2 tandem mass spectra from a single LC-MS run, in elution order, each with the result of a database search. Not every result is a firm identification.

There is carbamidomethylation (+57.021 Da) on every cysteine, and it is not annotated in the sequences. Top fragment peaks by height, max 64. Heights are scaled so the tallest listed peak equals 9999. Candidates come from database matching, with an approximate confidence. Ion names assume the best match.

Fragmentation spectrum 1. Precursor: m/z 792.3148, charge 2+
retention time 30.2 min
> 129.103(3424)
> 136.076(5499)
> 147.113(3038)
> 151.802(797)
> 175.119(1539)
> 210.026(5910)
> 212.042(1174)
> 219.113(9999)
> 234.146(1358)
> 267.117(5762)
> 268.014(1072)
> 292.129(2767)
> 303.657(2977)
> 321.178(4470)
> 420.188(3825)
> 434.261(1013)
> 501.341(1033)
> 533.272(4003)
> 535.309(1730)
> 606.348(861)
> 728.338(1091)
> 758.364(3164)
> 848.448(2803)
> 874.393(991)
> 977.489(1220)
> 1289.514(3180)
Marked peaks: no ion series assigned
Matches: unknown

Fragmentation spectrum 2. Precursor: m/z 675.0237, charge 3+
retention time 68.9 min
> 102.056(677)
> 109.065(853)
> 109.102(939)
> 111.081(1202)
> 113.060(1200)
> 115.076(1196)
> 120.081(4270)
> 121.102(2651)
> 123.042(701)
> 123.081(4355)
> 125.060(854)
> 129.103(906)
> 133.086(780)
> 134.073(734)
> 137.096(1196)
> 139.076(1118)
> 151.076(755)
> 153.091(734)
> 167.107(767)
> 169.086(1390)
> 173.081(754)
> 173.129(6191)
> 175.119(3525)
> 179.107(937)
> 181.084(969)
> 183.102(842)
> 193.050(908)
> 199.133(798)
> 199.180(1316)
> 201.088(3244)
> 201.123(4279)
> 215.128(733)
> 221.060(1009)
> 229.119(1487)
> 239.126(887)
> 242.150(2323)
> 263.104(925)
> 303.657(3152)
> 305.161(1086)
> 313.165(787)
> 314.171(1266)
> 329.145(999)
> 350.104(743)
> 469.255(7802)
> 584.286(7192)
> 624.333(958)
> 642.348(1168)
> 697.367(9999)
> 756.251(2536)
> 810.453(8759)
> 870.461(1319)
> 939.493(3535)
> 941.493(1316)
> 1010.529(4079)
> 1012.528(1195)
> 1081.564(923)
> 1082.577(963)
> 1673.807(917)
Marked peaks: no ion series assigned
Matches: no reliable match

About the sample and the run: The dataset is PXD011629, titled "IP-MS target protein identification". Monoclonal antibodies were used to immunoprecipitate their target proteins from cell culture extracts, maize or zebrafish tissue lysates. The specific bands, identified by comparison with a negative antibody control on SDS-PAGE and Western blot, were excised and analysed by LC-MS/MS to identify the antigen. Sample conditions: material: SDS-PAGE gel band of immunoprecipitate; treatment: immunoprecipitation with monoclonal antibody; extract: antibody pull-down, in-gel digest. Digestion of the proteins employed trypsin. The technique used to fragment the peptides was HCD.